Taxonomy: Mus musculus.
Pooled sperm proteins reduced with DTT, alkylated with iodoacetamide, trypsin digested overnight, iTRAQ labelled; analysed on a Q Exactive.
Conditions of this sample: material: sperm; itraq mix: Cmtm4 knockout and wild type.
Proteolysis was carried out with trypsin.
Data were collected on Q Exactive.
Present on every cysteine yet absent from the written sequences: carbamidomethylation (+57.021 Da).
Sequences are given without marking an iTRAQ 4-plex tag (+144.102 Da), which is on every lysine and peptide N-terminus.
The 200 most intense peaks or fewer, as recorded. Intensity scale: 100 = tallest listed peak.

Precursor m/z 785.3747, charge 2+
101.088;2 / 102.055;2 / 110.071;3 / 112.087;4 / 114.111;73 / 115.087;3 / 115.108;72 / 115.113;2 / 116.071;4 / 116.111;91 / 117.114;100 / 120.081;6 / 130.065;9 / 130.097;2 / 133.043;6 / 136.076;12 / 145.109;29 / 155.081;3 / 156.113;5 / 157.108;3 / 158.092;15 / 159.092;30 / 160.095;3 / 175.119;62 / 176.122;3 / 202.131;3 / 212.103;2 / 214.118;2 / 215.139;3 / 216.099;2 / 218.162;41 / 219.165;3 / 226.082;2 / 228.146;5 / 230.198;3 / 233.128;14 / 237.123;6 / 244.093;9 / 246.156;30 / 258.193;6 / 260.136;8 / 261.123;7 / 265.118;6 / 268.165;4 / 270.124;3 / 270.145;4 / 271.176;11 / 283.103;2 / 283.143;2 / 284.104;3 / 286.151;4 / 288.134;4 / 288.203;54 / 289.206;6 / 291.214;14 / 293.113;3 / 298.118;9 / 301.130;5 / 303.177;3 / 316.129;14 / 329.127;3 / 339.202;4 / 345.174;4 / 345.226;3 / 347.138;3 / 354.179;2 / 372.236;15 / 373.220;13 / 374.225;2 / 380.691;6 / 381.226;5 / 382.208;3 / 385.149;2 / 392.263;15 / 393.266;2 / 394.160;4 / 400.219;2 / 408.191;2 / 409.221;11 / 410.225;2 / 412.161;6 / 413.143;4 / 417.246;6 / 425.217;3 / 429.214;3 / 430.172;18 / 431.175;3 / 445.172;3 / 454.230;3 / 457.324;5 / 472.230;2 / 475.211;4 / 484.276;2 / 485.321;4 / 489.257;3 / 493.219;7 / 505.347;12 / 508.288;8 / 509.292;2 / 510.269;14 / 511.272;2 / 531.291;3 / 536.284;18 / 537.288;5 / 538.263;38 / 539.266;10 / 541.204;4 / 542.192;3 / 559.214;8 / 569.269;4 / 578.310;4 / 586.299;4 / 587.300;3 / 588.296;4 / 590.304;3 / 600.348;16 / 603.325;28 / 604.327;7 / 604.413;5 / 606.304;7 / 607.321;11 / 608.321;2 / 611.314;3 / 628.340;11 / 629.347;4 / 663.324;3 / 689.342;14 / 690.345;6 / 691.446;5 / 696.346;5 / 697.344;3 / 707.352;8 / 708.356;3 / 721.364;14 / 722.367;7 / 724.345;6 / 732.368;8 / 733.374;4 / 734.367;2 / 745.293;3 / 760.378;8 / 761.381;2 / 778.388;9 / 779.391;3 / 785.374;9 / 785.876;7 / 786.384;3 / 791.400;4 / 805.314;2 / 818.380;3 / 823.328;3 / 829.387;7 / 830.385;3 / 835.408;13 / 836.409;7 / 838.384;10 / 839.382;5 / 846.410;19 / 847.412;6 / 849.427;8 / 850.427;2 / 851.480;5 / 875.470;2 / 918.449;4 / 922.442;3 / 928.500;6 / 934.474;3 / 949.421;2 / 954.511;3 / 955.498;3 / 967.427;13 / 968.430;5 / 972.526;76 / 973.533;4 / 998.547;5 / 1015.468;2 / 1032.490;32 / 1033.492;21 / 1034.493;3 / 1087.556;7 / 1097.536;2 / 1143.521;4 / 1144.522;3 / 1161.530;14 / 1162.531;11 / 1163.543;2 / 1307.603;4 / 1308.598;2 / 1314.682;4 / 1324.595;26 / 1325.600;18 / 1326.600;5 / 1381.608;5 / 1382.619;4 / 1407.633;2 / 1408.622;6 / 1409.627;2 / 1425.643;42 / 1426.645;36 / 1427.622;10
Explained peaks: y1 at 175.119, y2 at 288.203, y3 at 417.246, y4 at 603.325, y5 at 732.368, y6 at 846.410, y7 at 1032.490, y8 at 1161.530, y9 at 1324.595, b1 at 246.156, b2 at 409.221, b3 at 538.263, b4 at 724.345, b5 at 838.384, b6 at 967.427, y1-H2O at 157.108, y1-NH3 at 158.092, y2-NH3 at 271.176, y3-NH3 at 400.219, y4-NH3 at 586.299, y6-NH3 at 829.387, y7-NH3 at 1015.468, y8-H2O at 1143.521, b6-H2O at 949.421, a1 at 218.162, a2 at 381.226, a3 at 510.269, a4 at 696.346, parent++ at 785.374, internal NE-CO at 216.099, internal NE-H2O at 226.082, internal NE at 244.093, internal YE-CO at 265.118, internal EW-CO at 288.134, internal YE at 293.113, internal EW-H2O at 298.118, internal WN at 301.130, internal EW at 316.129, internal EWN-H2O at 412.161, internal WEL at 429.214, internal EWN at 430.172, internal EWE at 445.172, internal EWNE at 559.214, E immonium at 102.055, R-NH3 immonium at 112.087, Y immonium at 136.076, W immonium at 159.092, tag ion at 145.109, reporter ion at 114.111, reporter ion at 115.108, reporter ion at 115.113, reporter ion at 116.111, reporter ion at 117.114, W immonium isotope at 160.095, y1 isotope at 176.122, a1 isotope at 219.165, y2 isotope at 289.206, b2 isotope at 410.225, internal EWN isotope at 431.175, a3 isotope at 511.272, b3 isotope at 539.266, y4-NH3 isotope at 587.300, y4 isotope at 604.327, a4 isotope at 697.344, y5 isotope at 733.374, parent++ isotope at 785.876, parent++ 2nd isotope at 786.384, y6-NH3 isotope at 830.385, b5 isotope at 839.382, y6 isotope at 847.412, b6 isotope at 968.430, y7 isotope at 1033.492, y7 2nd isotope at 1034.493, y8-H2O isotope at 1144.522, y8 isotope at 1162.531, y8 2nd isotope at 1163.543, y9 isotope at 1325.600, y9 2nd isotope at 1326.600
Candidate: TYEWNEWELR
Estimated confidence: confident, 99%
PTMs: only the fixed ones
Calculated monoisotopic mass: 1568.7381 Da
Intensity explained: 60%
Backbone bonds with an ion: 9 of 9
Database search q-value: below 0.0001
Protein: Cilia- and flagella-associated protein 206 (Cfap206, Q6PE87)
Protein positions: 531-540